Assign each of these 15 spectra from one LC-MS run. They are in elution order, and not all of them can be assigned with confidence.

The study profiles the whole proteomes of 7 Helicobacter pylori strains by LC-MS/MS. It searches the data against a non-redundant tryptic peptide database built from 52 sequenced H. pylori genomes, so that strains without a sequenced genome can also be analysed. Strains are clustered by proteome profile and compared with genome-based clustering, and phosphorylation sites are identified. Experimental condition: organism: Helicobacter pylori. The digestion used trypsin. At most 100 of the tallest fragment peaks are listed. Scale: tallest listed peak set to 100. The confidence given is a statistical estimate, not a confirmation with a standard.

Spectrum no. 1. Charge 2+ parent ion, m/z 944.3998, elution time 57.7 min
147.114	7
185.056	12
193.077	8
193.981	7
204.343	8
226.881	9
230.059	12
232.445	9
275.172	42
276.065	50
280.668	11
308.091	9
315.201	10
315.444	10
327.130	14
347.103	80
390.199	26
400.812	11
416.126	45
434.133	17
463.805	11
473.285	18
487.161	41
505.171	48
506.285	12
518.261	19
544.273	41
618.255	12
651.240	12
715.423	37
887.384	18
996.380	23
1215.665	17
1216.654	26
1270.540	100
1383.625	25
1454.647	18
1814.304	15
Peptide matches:
#1 C(+57.02)DASAISSTNMTMQN(+0.98)QK, probability 95%
Modifications: carbamidomethylation on C1 and deamidation on N15; Matched intensity: 60%
Marked peaks:
m/z 1270.540: y11
m/z 347.103: b3
m/z 276.065: b2
m/z 505.171: b5
m/z 416.126: b4-H2O
m/z 275.172: y2
m/z 487.161: b5-H2O
m/z 390.199: y3
m/z 1383.625: y12
m/z 518.261: y4
m/z 1454.647: y13
m/z 434.133: b4
m/z 618.255: b6
m/z 147.114: y1

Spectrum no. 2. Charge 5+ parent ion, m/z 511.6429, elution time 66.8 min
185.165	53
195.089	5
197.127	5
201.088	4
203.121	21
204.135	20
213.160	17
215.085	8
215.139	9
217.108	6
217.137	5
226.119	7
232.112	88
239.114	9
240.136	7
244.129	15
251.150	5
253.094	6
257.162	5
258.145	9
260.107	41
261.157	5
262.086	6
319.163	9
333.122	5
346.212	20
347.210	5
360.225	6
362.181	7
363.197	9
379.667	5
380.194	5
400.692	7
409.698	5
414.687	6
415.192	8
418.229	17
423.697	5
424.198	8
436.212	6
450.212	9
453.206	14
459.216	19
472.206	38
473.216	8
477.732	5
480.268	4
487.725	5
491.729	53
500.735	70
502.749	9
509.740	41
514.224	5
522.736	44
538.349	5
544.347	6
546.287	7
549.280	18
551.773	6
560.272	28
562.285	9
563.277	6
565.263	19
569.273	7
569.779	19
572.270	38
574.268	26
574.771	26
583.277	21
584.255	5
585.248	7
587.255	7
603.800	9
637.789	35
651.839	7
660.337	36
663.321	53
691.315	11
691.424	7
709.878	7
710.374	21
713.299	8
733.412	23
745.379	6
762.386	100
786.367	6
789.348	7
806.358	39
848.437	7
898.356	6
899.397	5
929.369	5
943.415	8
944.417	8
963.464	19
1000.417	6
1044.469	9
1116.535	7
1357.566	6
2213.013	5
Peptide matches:
#1 EIHQNSHATFIMVTHDESEAQK selected as M+2, probability 99%
Modifications: none; Matched intensity: 34%
Marked peaks:
m/z 500.735: b9-H2O²⁺
m/z 522.736: y9²⁺
m/z 509.740: b9²⁺
m/z 806.358: y7
m/z 472.206: y8²⁺
m/z 572.270: y10²⁺
m/z 637.789: y11²⁺
m/z 574.771: b10-H2O²⁺ M+1
m/z 574.268: b10-H2O²⁺
m/z 583.277: b10²⁺
m/z 346.212: y3
m/z 459.216: b8²⁺
m/z 215.139: a2
m/z 450.212: b8-H2O²⁺
m/z 1044.469: y9
m/z 562.285: y5
m/z 258.145: y2-NH3
m/z 415.192: b7-H2O²⁺ M+1
m/z 944.417: y8 M+1
m/z 424.198: b7²⁺ M+1
m/z 943.415: y8
m/z 362.181: b3-H2O
m/z 414.687: b7-H2O²⁺
m/z 380.194: b3
m/z 423.697: b7²⁺
m/z 257.162: y2-H2O
m/z 514.224: y9-NH3²⁺

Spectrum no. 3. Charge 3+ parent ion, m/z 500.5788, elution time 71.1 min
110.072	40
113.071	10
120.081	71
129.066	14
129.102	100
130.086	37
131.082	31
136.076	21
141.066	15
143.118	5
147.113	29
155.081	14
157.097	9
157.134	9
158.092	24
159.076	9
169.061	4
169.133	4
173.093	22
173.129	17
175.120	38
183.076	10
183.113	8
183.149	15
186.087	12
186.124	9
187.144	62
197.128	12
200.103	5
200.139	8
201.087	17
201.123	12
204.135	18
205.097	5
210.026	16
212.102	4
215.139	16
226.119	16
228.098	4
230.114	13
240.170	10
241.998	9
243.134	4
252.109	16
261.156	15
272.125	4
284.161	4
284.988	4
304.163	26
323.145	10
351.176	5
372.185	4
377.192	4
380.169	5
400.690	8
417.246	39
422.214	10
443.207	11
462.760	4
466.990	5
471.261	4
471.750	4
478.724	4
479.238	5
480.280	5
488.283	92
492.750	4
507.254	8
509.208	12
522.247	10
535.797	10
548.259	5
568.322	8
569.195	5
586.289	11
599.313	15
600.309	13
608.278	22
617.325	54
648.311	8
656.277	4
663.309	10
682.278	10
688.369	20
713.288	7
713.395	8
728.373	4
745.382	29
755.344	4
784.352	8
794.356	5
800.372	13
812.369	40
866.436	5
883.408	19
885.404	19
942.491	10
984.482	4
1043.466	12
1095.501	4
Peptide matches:
#1 NAQAEALHC(+57.02)LENK selected as M+2, probability 70%
Marked peaks:
m/z 129.102: y1-H2O
m/z 110.072: Imm-H
m/z 130.086: y1-NH3
m/z 131.082: y2²⁺
m/z 147.113: y1
m/z 158.092: a2
m/z 261.156: y2
m/z 800.372: y6
m/z 186.087: b2
m/z 663.309: y5
m/z 400.690: y6²⁺
m/z 648.311: y11-NH3²⁺
m/z 372.185: y3-H2O
m/z 169.061: b2-NH3
m/z 492.750: y8²⁺

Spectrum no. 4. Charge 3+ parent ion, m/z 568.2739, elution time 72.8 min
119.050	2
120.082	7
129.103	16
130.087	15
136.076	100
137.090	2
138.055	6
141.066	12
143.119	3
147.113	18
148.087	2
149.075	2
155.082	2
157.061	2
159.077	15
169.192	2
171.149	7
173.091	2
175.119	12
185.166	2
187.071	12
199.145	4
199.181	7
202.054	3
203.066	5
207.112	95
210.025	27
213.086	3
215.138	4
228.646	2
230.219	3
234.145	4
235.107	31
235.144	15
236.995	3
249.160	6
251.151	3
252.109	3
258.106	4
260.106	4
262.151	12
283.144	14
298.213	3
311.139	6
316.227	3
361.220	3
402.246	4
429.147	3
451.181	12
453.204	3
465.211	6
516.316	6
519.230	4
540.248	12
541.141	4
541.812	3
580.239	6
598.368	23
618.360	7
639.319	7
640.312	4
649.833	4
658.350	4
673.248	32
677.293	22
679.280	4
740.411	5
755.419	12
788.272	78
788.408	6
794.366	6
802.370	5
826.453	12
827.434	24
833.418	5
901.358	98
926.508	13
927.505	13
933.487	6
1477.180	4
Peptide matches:
#1 GEAM(+15.99)TDGVVSSHDILR, probability 90%
Modifications: oxidation on M4; Matched intensity: 11%; From protein: Bifunctional DNA-directed RNA polymerase subunit beta-beta' (rpoBC, Q9ZK23)
Marked peaks:
m/z 827.434: y7
m/z 159.077: a2
m/z 927.505: y8 M+1
m/z 926.508: y8
m/z 175.119: y1
m/z 187.071: b2
m/z 516.316: y4
m/z 740.411: y6
m/z 258.106: b3
m/z 649.833: y12²⁺
m/z 541.812: y10²⁺

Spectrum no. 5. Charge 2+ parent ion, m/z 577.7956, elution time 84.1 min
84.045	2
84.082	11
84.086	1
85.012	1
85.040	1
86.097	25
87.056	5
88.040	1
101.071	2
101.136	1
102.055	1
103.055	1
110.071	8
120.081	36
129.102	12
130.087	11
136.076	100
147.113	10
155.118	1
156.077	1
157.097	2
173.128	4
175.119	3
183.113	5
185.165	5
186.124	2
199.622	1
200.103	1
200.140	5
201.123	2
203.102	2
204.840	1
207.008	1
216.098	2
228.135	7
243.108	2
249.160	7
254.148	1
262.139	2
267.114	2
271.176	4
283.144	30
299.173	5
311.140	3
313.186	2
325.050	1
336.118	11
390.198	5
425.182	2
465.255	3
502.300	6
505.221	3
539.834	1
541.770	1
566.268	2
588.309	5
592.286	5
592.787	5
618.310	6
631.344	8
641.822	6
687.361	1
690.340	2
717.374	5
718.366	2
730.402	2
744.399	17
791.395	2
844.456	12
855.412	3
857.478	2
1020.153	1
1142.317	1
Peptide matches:
#1 FYNVENQIK, probability 65%
Marked peaks:
m/z 136.076: Imm-Y
m/z 120.081: Imm-F
m/z 283.144: a2
m/z 86.097: Imm-L/I
m/z 129.102: y1-H2O
m/z 844.456: y7
m/z 130.087: y1-NH3
m/z 84.082: Imm-K-NH3
m/z 147.113: y1
m/z 631.344: y5
m/z 502.300: y4
m/z 87.056: Imm-N
m/z 311.140: b2
m/z 425.182: b3
m/z 84.045: Imm-E-H2O
m/z 101.071: Imm-Q
m/z 243.108: NQ internal
m/z 102.055: Imm-E

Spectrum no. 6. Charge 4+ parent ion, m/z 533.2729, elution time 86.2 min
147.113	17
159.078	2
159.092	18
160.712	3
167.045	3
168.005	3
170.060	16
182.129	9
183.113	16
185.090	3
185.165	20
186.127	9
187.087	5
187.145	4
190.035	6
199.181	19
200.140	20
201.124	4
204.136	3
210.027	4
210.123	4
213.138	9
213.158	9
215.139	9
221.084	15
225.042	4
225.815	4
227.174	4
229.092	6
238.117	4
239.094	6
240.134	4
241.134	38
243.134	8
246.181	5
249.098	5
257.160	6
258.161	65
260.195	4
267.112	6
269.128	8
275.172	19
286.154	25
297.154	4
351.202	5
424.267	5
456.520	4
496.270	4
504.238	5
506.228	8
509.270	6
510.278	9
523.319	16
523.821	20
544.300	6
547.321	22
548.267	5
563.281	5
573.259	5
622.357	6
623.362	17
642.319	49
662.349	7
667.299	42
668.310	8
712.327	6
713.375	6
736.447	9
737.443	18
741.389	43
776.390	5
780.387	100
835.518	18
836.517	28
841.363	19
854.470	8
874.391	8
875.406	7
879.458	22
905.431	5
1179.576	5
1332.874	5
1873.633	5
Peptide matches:
#1 ERLNEVILEEENN(+0.98)GGGTKK, probability 98%
Modifications: deamidation on N13; Matched intensity: 21%
Marked peaks:
m/z 642.319: b5
m/z 741.389: b6
m/z 286.154: b2
m/z 547.321: y6
m/z 147.113: y1
m/z 183.113: y6³⁺
m/z 854.470: b7
m/z 269.128: b2-NH3
m/z 662.349: y7
m/z 905.431: y9
m/z 776.390: y8
m/z 573.259: y11-H2O²⁺

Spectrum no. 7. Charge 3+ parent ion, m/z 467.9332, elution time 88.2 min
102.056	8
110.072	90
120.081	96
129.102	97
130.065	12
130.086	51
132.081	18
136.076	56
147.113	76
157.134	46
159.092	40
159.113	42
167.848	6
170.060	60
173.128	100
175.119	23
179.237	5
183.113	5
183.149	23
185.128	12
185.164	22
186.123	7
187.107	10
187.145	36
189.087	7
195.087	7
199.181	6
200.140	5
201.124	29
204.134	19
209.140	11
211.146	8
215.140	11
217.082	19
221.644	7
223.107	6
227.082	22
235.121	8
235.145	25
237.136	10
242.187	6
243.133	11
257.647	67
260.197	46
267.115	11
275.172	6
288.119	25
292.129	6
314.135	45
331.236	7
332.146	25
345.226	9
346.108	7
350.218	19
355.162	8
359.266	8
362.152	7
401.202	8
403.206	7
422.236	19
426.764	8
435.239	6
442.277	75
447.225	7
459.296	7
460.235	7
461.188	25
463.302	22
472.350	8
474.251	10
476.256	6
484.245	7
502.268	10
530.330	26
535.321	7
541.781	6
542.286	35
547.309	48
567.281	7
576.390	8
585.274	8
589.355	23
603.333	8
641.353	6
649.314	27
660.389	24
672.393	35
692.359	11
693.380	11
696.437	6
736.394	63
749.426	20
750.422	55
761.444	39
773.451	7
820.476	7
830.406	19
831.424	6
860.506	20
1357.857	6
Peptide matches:
#1 GHHPLVTLSEAIK, probability 50%
#2 GHHPLVTLSEALK, probability 50%
Marked peaks for the leading candidate:
m/z 129.102: y1-H2O
m/z 110.072: Imm-H
m/z 147.113: y1
m/z 130.086: y1-NH3
m/z 547.309: y5
m/z 260.197: y2
m/z 314.135: b3-H2O
m/z 761.444: y7
m/z 542.286: b5
m/z 288.119: SEA internal
m/z 332.146: b3
m/z 660.389: y6
m/z 860.506: y8
m/z 401.202: LSEA internal
m/z 102.056: Imm-E
m/z 195.087: b2
m/z 331.236: y3
m/z 641.353: b6
m/z 242.187: y2-H2O

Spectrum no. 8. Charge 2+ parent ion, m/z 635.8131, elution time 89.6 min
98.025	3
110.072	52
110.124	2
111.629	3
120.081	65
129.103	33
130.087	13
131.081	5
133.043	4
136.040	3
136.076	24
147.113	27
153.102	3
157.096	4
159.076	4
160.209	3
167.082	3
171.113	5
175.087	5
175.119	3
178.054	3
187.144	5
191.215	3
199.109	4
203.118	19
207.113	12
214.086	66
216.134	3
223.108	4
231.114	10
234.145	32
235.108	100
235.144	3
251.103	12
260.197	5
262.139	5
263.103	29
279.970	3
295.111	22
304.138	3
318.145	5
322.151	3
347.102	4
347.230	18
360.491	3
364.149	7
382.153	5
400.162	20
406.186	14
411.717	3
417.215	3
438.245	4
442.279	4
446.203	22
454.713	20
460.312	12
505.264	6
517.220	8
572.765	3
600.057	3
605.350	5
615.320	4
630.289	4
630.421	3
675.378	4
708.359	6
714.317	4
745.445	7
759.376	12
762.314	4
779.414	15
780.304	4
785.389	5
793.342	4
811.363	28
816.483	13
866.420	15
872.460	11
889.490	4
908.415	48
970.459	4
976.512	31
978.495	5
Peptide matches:
#1 FM(+15.99)C(+57.02)ADAVIISK, probability 99%
Modifications: oxidation on M2 and carbamidomethylation on C3; Matched intensity: 29%; From protein: Hydrogenase/urease maturation factor HypB (hypB, O25560)
Marked peaks:
m/z 120.081: Imm-F
m/z 129.103: y1-H2O
m/z 234.145: y2
m/z 976.512: y9
m/z 147.113: y1
m/z 295.111: b2
m/z 347.230: y3
m/z 130.087: y1-NH3
m/z 816.483: y8
m/z 460.312: y4
m/z 231.114: b2-CH4SO
m/z 745.445: y7
m/z 347.102: C(+57.02)AD internal
m/z 133.043: Imm-C(cam)
m/z 216.134: y2-H2O
m/z 630.421: y6

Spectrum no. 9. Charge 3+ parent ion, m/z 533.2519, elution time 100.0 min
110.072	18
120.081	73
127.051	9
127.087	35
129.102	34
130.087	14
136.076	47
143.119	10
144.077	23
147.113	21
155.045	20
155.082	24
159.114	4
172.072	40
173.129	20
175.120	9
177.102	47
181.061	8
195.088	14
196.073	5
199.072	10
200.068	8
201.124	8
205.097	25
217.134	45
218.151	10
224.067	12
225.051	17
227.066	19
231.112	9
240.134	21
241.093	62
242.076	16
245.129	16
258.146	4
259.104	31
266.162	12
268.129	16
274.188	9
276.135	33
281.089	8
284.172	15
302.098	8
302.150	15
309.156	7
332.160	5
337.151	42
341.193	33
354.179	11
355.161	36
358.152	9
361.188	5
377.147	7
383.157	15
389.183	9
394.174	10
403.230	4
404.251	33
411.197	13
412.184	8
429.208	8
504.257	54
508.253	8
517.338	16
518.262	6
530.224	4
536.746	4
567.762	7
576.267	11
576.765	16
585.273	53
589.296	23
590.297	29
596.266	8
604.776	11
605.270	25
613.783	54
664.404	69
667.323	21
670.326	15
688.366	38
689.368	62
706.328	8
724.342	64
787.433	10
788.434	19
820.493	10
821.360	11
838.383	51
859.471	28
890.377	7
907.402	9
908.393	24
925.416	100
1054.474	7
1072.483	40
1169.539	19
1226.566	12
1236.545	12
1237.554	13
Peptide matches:
#1 (+57.02)-GGSLGPFSNGYYGHK, probability 65%
Marked peaks:
m/z 925.416: y8
m/z 120.081: Imm-F
m/z 724.342: y6
m/z 241.093: b3-H2O
m/z 504.257: y4
m/z 613.783: y11²⁺
m/z 585.273: y10²⁺
m/z 838.383: y7
m/z 136.076: Imm-Y
m/z 217.134: PF-CO internal
m/z 172.072: b2
m/z 1072.483: y9
m/z 127.087: GP-CO internal
m/z 129.102: y1-H2O
m/z 341.193: y3
m/z 259.104: b3
m/z 605.270: y11-NH3²⁺
m/z 155.082: GP internal
m/z 908.393: y8-NH3
m/z 144.077: a2
m/z 667.323: y5
m/z 147.113: y1
m/z 240.134: GSL-H2O internal
m/z 173.129: SL-CO internal
m/z 1169.539: y10
m/z 110.072: Imm-H
m/z 245.129: PF internal
m/z 576.765: y10-NH3²⁺
m/z 284.172: y2
m/z 670.326: y12²⁺
m/z 302.150: GPF internal
m/z 130.087: y1-NH3
m/z 195.088: GH internal
m/z 411.197: b5-H2O
m/z 1226.566: y11
m/z 266.162: y2-H2O
m/z 604.776: y11-H2O²⁺
m/z 576.267: y10-H2O²⁺
m/z 354.179: b4-H2O
m/z 821.360: y7-NH3
m/z 907.402: y8-H2O
m/z 389.183: GPFS internal
m/z 358.152: YGH internal
m/z 201.124: SL internal
m/z 429.208: b5
m/z 508.253: b6-H2O
m/z 1054.474: y9-H2O
m/z 332.160: PFS internal
m/z 536.746: y9²⁺
m/z 258.146: GSL internal

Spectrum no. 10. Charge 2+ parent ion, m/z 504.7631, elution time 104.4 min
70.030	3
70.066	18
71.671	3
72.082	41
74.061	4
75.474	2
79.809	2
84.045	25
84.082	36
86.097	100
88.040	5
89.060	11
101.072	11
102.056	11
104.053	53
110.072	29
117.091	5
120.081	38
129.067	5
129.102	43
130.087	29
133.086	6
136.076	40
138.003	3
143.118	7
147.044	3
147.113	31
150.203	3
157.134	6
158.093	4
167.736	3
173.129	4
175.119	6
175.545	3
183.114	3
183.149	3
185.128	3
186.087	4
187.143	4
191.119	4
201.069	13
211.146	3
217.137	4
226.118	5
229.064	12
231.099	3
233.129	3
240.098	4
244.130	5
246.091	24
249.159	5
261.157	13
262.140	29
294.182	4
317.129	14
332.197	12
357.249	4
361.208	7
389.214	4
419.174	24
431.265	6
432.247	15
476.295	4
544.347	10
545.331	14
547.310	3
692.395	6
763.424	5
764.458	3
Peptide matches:
#1 MNAFLAVN(+0.98)K, probability 98%
Modifications: deamidation on N8; Matched intensity: 62%; From protein: Cytosol aminopeptidase (pepA, O25294)
Marked peaks:
m/z 86.097: Imm-L/I
m/z 104.053: Imm-M
m/z 129.102: y1-H2O
m/z 72.082: Imm-V
m/z 120.081: Imm-F
m/z 84.082: Imm-K-NH3
m/z 147.113: y1
m/z 262.140: y2
m/z 130.087: y1-NH3
m/z 246.091: b2
m/z 432.247: y4
m/z 545.331: y5
m/z 317.129: b3
m/z 229.064: b2-NH3
m/z 332.197: AFL internal
m/z 361.208: y3
m/z 692.395: y6
m/z 157.134: LA-CO internal
m/z 431.265: FLAV internal
m/z 244.130: y2-H2O
m/z 763.424: y7
m/z 186.087: NA internal
m/z 158.093: NA-CO internal
m/z 185.128: LA internal

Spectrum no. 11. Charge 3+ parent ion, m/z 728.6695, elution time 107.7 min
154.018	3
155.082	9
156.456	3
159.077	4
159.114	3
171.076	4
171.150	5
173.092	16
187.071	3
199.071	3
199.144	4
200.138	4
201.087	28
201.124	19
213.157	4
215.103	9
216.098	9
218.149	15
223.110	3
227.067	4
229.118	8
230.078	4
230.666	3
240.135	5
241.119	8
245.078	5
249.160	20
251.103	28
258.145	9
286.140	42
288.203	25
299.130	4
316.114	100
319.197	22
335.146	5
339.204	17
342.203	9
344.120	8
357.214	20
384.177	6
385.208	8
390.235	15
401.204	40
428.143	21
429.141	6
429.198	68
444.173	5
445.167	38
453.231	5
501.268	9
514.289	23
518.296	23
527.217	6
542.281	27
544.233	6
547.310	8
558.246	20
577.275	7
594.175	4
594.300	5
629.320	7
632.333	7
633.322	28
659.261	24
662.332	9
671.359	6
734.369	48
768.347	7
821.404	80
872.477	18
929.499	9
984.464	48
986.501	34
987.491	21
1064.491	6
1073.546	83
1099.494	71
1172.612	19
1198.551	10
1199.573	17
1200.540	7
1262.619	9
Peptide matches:
#1 AEDLITNNDVDYSTN(+0.98)QATAK, probability 98%
Modifications: deamidation on N15; Matched intensity: 59%; From protein: LPP20 lipoprotein (lpp20, P0A0V0)
Marked peaks:
m/z 316.114: b3
m/z 821.404: y8
m/z 1099.494: y10
m/z 429.198: b4
m/z 984.464: y9
m/z 734.369: y7
m/z 401.204: a4
m/z 445.167: TNND internal
m/z 201.087: b2
m/z 251.103: YS internal
m/z 633.322: y6
m/z 542.281: b5
m/z 514.289: a5
m/z 518.296: y5
m/z 319.197: y3
m/z 201.124: y2-NH3
m/z 173.092: a2
m/z 390.235: y4
m/z 218.149: y2
m/z 1198.551: y11
m/z 501.268: y5-NH3
m/z 216.098: TN internal
m/z 215.103: DV internal
m/z 342.203: DLI internal
m/z 344.120: NND internal
m/z 229.118: DL internal
m/z 1200.540: b11
m/z 245.078: ED internal
m/z 444.173: NDVD internal
m/z 200.138: y2-H2O
m/z 227.067: ED-H2O internal
m/z 230.078: ND internal

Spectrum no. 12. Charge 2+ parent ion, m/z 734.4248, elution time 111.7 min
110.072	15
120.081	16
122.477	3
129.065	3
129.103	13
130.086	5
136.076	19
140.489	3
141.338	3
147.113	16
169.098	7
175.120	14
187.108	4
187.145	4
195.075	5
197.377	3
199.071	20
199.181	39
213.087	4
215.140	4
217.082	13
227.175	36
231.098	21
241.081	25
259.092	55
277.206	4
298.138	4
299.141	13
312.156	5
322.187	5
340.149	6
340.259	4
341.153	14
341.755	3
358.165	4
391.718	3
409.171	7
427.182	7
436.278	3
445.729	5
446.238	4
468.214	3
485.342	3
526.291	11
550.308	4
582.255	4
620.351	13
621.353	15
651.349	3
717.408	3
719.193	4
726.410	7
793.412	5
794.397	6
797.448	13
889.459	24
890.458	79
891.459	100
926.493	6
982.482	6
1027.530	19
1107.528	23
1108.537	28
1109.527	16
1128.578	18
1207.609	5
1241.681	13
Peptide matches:
#1 LLLTTEATVHEIK, probability 99%
Modifications: none; Matched intensity: 26%; From protein: Chaperonin GroEL (groEL, P42383)
Marked peaks:
m/z 199.181: a2
m/z 227.175: b2
m/z 1027.530: y9
m/z 1128.578: y10
m/z 147.113: y1
m/z 621.353: y11²⁺
m/z 110.072: Imm-H
m/z 129.103: y1-H2O
m/z 1241.681: y11
m/z 797.448: y7
m/z 526.291: y4
m/z 726.410: y6
m/z 926.493: y8
m/z 130.086: y1-NH3
m/z 340.259: b3

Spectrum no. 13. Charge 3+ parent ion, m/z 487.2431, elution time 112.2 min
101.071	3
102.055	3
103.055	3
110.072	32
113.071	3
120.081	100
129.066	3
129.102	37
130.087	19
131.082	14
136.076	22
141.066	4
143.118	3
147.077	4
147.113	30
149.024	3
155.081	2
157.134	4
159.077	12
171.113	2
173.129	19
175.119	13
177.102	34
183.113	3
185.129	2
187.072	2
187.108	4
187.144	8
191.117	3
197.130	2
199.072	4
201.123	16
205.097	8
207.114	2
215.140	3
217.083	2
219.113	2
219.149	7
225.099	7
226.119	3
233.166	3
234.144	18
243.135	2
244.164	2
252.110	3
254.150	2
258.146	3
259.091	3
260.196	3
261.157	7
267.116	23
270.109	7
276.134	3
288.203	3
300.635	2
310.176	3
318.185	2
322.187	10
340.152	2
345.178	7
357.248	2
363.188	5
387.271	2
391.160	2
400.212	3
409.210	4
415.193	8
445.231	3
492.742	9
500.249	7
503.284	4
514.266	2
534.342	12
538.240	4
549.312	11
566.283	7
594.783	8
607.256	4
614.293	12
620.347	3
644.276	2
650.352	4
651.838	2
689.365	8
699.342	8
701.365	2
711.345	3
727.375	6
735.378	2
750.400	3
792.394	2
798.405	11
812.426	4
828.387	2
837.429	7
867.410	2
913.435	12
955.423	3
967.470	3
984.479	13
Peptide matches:
#1 ASLGFAN(+0.98)ALNHESK, probability 99%
Modifications: deamidation on N7; Matched intensity: 63%
Marked peaks:
m/z 120.081: Imm-F
m/z 129.102: y1-H2O
m/z 177.102: GF-CO internal
m/z 110.072: Imm-H
m/z 147.113: y1
m/z 130.087: y1-NH3
m/z 173.129: SL-CO internal
m/z 234.144: y2
m/z 201.123: SL internal
m/z 131.082: a2
m/z 984.479: y9
m/z 913.435: y8
m/z 614.293: y5
m/z 159.077: b2
m/z 798.405: y7
m/z 492.742: y9²⁺
m/z 205.097: GF internal
m/z 594.783: y11²⁺
m/z 345.178: y3-H2O
m/z 566.283: y10²⁺
m/z 500.249: y4
m/z 727.375: y6
m/z 363.188: y3
m/z 199.072: ES-H2O internal
m/z 157.134: AL-CO internal
m/z 141.066: b2-H2O
m/z 102.055: Imm-E
m/z 252.110: NH internal
m/z 191.117: FA-CO internal
m/z 258.146: SLG internal
m/z 183.113: SL-H2O internal
m/z 276.134: GFA internal
m/z 143.118: LG-CO internal
m/z 217.083: ES internal
m/z 171.113: LG internal
m/z 254.150: b3-H2O
m/z 185.129: AL internal
m/z 219.113: FA internal
m/z 187.072: AN(+0.98) internal
m/z 391.160: GFAN(+0.98) internal
m/z 244.164: a3

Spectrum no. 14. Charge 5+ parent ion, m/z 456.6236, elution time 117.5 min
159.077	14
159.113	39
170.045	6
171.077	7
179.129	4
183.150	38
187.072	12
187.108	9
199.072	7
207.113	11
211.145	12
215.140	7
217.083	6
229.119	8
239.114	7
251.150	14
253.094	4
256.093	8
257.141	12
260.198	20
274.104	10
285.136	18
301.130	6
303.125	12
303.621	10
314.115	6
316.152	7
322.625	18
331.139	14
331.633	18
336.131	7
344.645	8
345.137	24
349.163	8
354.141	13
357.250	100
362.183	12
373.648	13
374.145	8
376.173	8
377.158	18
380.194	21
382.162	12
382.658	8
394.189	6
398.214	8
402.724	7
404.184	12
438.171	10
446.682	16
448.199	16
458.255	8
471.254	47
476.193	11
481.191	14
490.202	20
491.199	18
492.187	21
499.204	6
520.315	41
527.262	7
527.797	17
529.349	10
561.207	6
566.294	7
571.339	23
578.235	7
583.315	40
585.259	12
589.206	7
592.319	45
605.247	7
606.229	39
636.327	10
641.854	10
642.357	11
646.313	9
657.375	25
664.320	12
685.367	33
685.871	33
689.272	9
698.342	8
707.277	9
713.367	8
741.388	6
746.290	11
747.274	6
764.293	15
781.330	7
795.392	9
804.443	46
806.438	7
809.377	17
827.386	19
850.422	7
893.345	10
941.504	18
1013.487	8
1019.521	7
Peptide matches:
#1 QQHN(+0.98)NTGESVELHFHYPIK, probability 75%
#2 QQHNN(+0.98)TGESVELHFHYPIK, probability 20%
Marked peaks for the leading candidate:
m/z 357.250: y3
m/z 471.254: y7²⁺
m/z 804.443: y6
m/z 592.319: y9²⁺
m/z 520.315: y4
m/z 583.315: y9-H2O²⁺
m/z 159.113: SV-CO internal
m/z 606.229: b5-NH3
m/z 183.150: PI-CO internal
m/z 685.871: y11²⁺ M+1
m/z 685.367: y11²⁺
m/z 657.375: y5
m/z 492.187: b4-NH3
m/z 380.194: ELH internal
m/z 260.198: y2
m/z 490.202: b9-H2O²⁺
m/z 285.136: HF internal
m/z 491.199: b4-H2O
m/z 377.158: b3-NH3
m/z 941.504: y7
m/z 527.797: y8²⁺
m/z 446.682: b8-H2O²⁺
m/z 448.199: FHY internal
m/z 764.293: b7-NH3
m/z 251.150: LH internal
m/z 159.077: TG internal
m/z 354.141: b6-NH3²⁺
m/z 187.072: GE internal
m/z 303.125: b5-H2O²⁺
m/z 585.259: HFHY internal
m/z 362.183: ELH-H2O internal
m/z 211.145: PI internal
m/z 257.141: HF-CO internal
m/z 382.162: b7-H2O²⁺
m/z 642.357: y10²⁺ M+1
m/z 303.621: b5-NH3²⁺
m/z 893.345: b8-NH3
m/z 274.104: GES internal
m/z 641.854: y10²⁺
m/z 187.108: SV internal
m/z 707.277: b6-NH3
m/z 376.173: b3-H2O
m/z 229.119: VE internal
m/z 256.093: GES-H2O internal
m/z 781.330: b7
m/z 605.247: b5-H2O
m/z 316.152: ESV internal
m/z 527.262: ELHF internal
m/z 199.072: ES-H2O internal
m/z 239.114: b2-H2O
m/z 402.724: y6²⁺
m/z 217.083: ES internal
m/z 394.189: b3
m/z 301.130: HY internal
m/z 499.204: b9²⁺
m/z 179.129: y3²⁺
m/z 253.094: HN(+0.98) internal

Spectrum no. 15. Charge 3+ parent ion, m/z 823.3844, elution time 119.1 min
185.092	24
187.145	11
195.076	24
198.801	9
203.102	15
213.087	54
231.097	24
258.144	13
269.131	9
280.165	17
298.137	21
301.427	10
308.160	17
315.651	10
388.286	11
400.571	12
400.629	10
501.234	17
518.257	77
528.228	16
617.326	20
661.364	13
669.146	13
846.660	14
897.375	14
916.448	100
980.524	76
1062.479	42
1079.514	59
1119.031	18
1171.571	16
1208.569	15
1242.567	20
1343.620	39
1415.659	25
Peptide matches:
#1 ETLN(+0.98)SLEQHTAYYGNQVNQEK selected as M+1, probability 85%
#2 ETLNSLEQ(+0.98)HTAYYGNQVNQEK selected as M+1, probability 5%
Modifications: deamidation on N4; Matched intensity: 54%
Marked peaks for the leading candidate:
m/z 916.448: y8
m/z 518.257: y4
m/z 1079.514: y9
m/z 213.087: b2-H2O
m/z 1062.479: y18²⁺
m/z 231.097: b2
m/z 1242.567: y10
m/z 617.326: y5
m/z 1119.031: y19²⁺
m/z 501.234: y4-NH3
m/z 528.228: b5-H2O
m/z 203.102: a2
m/z 258.144: y2-H2O